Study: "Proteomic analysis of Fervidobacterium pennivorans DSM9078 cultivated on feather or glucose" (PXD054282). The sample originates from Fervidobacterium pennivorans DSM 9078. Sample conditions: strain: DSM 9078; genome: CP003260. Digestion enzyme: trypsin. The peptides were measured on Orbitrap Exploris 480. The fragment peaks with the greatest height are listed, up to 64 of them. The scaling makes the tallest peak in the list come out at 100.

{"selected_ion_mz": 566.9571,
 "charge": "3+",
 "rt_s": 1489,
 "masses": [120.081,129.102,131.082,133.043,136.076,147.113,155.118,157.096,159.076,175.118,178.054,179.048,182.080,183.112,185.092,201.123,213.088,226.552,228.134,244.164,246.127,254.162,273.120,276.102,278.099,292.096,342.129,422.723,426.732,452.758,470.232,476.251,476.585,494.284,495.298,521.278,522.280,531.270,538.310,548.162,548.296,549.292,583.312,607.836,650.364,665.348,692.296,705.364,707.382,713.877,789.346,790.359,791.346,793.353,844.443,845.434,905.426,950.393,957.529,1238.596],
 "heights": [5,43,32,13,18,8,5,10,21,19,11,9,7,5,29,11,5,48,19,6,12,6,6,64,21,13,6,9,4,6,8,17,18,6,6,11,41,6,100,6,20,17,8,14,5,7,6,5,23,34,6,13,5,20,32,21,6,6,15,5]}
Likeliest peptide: SANPDEKIHGTGFVAR [99%]
Modifications: none
Formula: C73H115N23O24
Monoisotopic mass: 1697.8485 Da
Precursor mass error: +0.6 ppm
Explained intensity: 29%
Backbone bonds with an ion: 9 of 15
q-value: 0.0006
Protein match: Cellobiose phosphorylase (Ferpe_0439, H9UAN6)
Organism: Fervidobacterium pennivorans
Precursor neutral mass: 1697.849 Da
Peptide ends: one end was not made by the enzyme
Identified fragments: 120.081 F immonium, 131.082 a2, 159.076 b2, 175.118 y1, 273.120 b3, 342.129 int(PDE), 422.723 y8(2+), 476.251 y13(3+), 476.585 y13(3+) isotope, 583.312 int(PDEKI), 607.836 y11(2+), 650.364 y6, 665.348 y12(2+), 705.364 y13-17(2+), 707.382 y7, 713.877 y13(2+), 844.443 y8, 957.529 y9